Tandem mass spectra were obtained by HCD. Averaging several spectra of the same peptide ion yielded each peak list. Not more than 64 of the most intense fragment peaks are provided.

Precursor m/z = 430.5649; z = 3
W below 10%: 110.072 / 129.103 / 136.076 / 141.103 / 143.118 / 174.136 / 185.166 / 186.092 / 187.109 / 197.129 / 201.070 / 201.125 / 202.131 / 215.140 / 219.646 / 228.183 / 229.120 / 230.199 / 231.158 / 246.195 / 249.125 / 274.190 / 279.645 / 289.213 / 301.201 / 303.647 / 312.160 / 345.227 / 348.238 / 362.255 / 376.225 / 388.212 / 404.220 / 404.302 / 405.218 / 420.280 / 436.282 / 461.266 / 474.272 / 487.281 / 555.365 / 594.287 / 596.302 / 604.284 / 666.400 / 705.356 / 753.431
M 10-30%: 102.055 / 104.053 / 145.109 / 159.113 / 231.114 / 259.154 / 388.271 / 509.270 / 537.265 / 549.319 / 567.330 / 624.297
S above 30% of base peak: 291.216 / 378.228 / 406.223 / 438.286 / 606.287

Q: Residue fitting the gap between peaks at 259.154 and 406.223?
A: The peaks are 147.069 apart, matching phenylalanine (F) with residue mass 147.068.

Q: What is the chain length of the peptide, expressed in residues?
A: The peptide is 9 residues long.

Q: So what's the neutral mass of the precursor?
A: Neutral mass = 3 × (m/z − 1.00728) = 1288.673 Da.

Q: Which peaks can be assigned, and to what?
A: 291.216: y1 | 406.223: b3 | 378.228: a3 | 438.286: y2 | 606.287: b5-H2O | 549.319: y3-H2O | 537.265: b4 | 259.154: b2 | 567.330: y3 | 102.055: imm(E) | 104.053: imm(M) | 145.109: tag ion | 624.297: b5 | 509.270: a4 | 159.113: SV-CO internal | 596.302: a5 | 202.131: b1 | 201.125: VE-CO internal | 231.158: a2 | 219.646: y2²⁺ | 174.136: a1 | 229.120: VE internal | 666.400: y4 | 187.109: SV internal | 705.356: b6-H2O | 388.212: b3-H2O | 274.190: y1-NH3 | 753.431: y5 | 420.280: y2-H2O

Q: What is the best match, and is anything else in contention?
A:
#1 (+144.10)-GGFMSVEFK(+144.10), 99%

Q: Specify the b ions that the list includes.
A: b1, b2, b3, b4 and b5.

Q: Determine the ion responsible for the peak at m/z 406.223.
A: The ion observed at m/z 406.223 is b3. It represents the first 3 residues (GGF), charge 1+.

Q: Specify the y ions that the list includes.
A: y1, y2, y3, y4 and y5.